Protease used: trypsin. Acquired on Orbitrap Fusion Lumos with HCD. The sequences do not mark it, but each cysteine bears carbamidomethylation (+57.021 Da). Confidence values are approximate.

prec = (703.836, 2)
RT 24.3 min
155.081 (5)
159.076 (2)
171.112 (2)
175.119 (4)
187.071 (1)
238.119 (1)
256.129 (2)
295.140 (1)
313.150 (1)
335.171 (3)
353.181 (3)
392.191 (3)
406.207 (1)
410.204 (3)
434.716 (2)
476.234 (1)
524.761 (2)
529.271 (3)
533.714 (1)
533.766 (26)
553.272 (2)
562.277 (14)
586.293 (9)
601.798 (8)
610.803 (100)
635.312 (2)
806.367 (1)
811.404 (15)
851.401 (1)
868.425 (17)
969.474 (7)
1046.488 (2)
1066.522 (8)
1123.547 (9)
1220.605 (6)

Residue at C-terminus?
Arginine, written R.

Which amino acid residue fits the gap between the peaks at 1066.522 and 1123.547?
With a residue mass of 57.021, glycine (G) matches the gap of 57.025.

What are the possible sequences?
* GEPGPTGPQGPAGER - 0.99

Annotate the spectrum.
y13^2 at 610.803; y11^2 at 533.766; y9 at 868.425; y8 at 811.404; y12^2 at 562.277; y12 at 1123.547; y6 at 586.293; y13-H2O^2 at 601.798; y11 at 1066.522; y10 at 969.474; y13 at 1220.605; internal PG at 155.081; y1 at 175.119; internal PGPTG at 410.204; internal PGPT at 353.181; y5 at 529.271; y12-H2O^2 at 553.272; a2 at 159.076; a3 at 256.129; y9^2 at 434.716; b12 at 1046.488; y11-H2O^2 at 524.761; b2 at 187.071; y8^2 at 406.207; y10-H2O^2 at 476.234; internal GPTG at 313.150; y9-NH3 at 851.401

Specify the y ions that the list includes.
y1, y5, y6, y8, y9, y10, y11, y12 and y13.

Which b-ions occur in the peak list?
b2 and b12.

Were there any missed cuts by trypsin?
None.

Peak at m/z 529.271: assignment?
Assignment for m/z 529.271: y5, i.e. the last 5 residues (PAGER), charge 1+.